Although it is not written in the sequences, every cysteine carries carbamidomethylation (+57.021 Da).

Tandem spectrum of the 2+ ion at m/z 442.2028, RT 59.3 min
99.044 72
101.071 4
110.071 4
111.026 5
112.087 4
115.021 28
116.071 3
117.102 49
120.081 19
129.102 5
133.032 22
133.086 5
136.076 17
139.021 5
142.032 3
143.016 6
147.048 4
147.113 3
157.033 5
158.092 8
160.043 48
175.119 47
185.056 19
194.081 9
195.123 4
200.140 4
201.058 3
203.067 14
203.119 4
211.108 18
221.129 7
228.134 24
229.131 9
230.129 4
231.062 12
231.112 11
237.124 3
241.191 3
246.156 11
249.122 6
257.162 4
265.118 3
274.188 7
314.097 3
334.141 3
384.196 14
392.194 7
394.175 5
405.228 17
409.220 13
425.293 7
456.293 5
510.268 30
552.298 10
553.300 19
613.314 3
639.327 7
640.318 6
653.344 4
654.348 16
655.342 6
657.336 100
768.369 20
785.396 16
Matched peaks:
112.087: immonium R-NH3
120.081: immonium F
158.092: y1-NH3
175.119: y1
203.067: a2
231.062: b2
257.162: y2-NH3
274.188: y2
314.097: b3-H2O
405.228: y3
552.298: y4
653.344: y5
768.369: y6
Likeliest peptide: DDTFMVR
Probability: 99%
PTMs: none
Monoisotopic mass: 882.3906 Da
Precursor error: +0.6 ppm
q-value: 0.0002
From protein: vesicle-fusing ATPase (ter94, Q2V0H5)
Position in protein: 147-153
Organism: Bombyx mori
Observed mass: 882.391 Da
Residues whose order the peaks leave open: none

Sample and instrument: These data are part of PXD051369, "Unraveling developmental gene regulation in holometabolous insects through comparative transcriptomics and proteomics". Sample origin: Bombyx mori. Experimental condition: material: whole animal; time: egg, freshly laid (white); stage: egg. Proteins were digested with trypsin. Tandem mass spectra were obtained on Orbitrap Exploris 480 by means of HCD fragmentation.